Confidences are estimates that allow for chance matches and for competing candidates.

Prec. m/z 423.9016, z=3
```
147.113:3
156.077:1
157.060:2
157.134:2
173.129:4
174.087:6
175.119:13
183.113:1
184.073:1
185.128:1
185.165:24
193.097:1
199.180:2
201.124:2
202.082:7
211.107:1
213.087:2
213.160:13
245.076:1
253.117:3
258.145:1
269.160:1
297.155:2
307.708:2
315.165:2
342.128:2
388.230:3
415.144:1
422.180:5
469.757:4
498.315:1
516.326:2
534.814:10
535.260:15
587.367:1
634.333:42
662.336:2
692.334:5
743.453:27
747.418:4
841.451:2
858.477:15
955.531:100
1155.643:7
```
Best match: NSLPDEVAIRR (0.99)
Formula: C53H92N18O18
Precursor mass error: -0.6 ppm
Bond coverage: 7 of 10
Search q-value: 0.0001
Protein match: Eukaryotic translation initiation factor 6 (eif-6, O62106)
Protein's organism: Caenorhabditis elegans
Measured neutral mass: 1268.683 Da
Assigned peaks:
- 175.119: y1
- 307.708: y5++
- 743.453: y6
- 858.477: y7
- 955.531: y8
- 534.814: y9++
- 1155.643: y10
- 202.082: b2
- 315.165: b3
- 498.315: y4-NH3
- 841.451: y7-NH3
- 469.757: y8-NH3++
- 184.073: b2-H2O
- 297.155: b3-H2O
- 174.087: a2
- 157.134: AI-CO internal
- 173.129: SL-CO internal
- 183.113: SL-H2O internal
- 185.128: AI internal
- 201.124: SL internal
- 213.087: PD internal
- 245.076: DE internal
- 342.128: PDE internal

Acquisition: Sample species: Caenorhabditis elegans. Recorded for this sample: material: whole worm lysate, RNA bait pulldown; time: gravid adult; medium: NGM plates with E. coli HB101. Protease used: trypsin. Spectrometer: Q Exactive. The software merged each recognised isotope cluster into one peak at charge 1.